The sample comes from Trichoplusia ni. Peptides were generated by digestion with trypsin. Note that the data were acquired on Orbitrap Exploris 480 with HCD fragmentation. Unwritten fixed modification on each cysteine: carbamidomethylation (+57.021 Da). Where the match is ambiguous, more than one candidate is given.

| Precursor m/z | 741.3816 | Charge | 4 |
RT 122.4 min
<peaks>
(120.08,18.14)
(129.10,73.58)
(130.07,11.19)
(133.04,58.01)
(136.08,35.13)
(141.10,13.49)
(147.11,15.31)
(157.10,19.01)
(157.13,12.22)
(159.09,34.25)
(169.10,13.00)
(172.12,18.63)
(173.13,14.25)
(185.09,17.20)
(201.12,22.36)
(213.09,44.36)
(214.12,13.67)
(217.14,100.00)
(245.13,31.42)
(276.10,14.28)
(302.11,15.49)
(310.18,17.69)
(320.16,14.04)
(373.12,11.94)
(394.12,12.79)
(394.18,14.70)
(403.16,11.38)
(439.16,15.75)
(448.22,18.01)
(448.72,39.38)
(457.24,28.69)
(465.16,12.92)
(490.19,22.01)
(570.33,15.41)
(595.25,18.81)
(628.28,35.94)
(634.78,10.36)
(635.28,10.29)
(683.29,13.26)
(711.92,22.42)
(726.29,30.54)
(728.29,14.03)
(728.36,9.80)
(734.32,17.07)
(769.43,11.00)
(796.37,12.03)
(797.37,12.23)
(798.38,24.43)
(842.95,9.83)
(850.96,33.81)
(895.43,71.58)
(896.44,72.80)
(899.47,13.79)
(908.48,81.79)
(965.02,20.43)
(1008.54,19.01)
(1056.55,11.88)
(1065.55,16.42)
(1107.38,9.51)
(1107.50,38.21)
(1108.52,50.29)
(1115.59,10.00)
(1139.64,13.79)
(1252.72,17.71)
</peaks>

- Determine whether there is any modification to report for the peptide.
  No modifications to list.

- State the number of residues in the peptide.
  It contains 24 residues.

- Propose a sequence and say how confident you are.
  MISTWDVNSIDYDAVLYRIHLFYK [90%]

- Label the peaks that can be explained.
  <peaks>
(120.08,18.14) [immonium F]
(129.10,73.58) [y1-H2O]
(130.07,11.19) [unknown]
(133.04,58.01) [unknown]
(136.08,35.13) [immonium Y]
(141.10,13.49) [unknown]
(147.11,15.31) [y1]
(157.10,19.01) [unknown]
(157.13,12.22) [unknown]
(159.09,34.25) [immonium W]
(169.10,13.00) [unknown]
(172.12,18.63) [unknown]
(173.13,14.25) [unknown]
(185.09,17.20) [unknown]
(201.12,22.36) [unknown]
(213.09,44.36) [unknown]
(214.12,13.67) [unknown]
(217.14,100.00) [a2]
(245.13,31.42) [b2]
(276.10,14.28) [unknown]
(302.11,15.49) [unknown]
(310.18,17.69) [y2]
(320.16,14.04) [unknown]
(373.12,11.94) [unknown]
(394.12,12.79) [int DYD]
(394.18,14.70) [unknown]
(403.16,11.38) [int TWD]
(439.16,15.75) [unknown]
(448.22,18.01) [unknown]
(448.72,39.38) [unknown]
(457.24,28.69) [y3]
(465.16,12.92) [int DYDA]
(490.19,22.01) [int STWD]
(570.33,15.41) [y4]
(595.25,18.81) [unknown]
(628.28,35.94) [unknown]
(634.78,10.36) [unknown]
(635.28,10.29) [unknown]
(683.29,13.26) [unknown]
(711.92,22.42) [y11 2+]
(726.29,30.54) [unknown]
(728.29,14.03) [unknown]
(728.36,9.80) [unknown]
(734.32,17.07) [b6]
(769.43,11.00) [y12 2+]
(796.37,12.03) [unknown]
(797.37,12.23) [unknown]
(798.38,24.43) [unknown]
(842.95,9.83) [unknown]
(850.96,33.81) [y13 2+]
(895.43,71.58) [unknown]
(896.44,72.80) [unknown]
(899.47,13.79) [y14-H2O 2+]
(908.48,81.79) [y14 2+]
(965.02,20.43) [y15 2+]
(1008.54,19.01) [y16 2+]
(1056.55,11.88) [y17-H2O 2+]
(1065.55,16.42) [y17 2+]
(1107.38,9.51) [unknown]
(1107.50,38.21) [unknown]
(1108.52,50.29) [unknown]
(1115.59,10.00) [unknown]
(1139.64,13.79) [y8]
(1252.72,17.71) [y9]
</peaks>